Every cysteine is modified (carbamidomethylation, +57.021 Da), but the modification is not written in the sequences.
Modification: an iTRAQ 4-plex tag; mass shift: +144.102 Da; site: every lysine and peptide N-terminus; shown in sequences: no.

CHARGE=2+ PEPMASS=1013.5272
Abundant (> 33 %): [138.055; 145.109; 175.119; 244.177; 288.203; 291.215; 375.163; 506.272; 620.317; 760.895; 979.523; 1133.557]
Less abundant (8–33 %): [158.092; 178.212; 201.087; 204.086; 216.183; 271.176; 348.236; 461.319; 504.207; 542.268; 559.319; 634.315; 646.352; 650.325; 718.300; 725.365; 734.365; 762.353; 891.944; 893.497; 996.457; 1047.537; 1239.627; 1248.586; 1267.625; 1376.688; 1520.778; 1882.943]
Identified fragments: {"175.119": "y1 +R", "288.203": "y2 +L", "559.319": "y5 +AAE", "646.352": "y6 +S", "979.523": "y9 +GYI", "1133.557": "y11 +GN[Ammonia-loss]", "1248.586": "y12 +D", "1520.778": "y13 +K", "760.895": "y13²⁺", "891.944": "y15²⁺ +FD", "244.177": "b1 +V", "506.272": "b3 +FD", "893.497": "b5 +KD", "1047.537": "b7 +GN[Ammonia-loss]", "1267.625": "b9 +GY", "634.315": "b9²⁺", "734.365": "b11²⁺ +IS", "158.092": "y1-NH3", "271.176": "y2-NH3", "725.365": "b11-H2O²⁺", "216.183": "a1", "1239.627": "a9", "201.087": "int AE", "542.268": "int KDGN[Ammonia-loss]", "650.325": "int FDKD", "145.109": "tag ion"}
Candidates:
1. VFDKDGN[Ammonia-loss]GYISAAELR, probability 75%
Neutral mass: 2025.040 Da

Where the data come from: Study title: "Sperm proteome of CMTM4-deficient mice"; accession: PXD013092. Organism: Mus musculus. Experimental condition: material: sperm; itraq mix: Cmtm4 knockout and wild type. Digestion of the proteins employed trypsin. Source instrument: Q Exactive.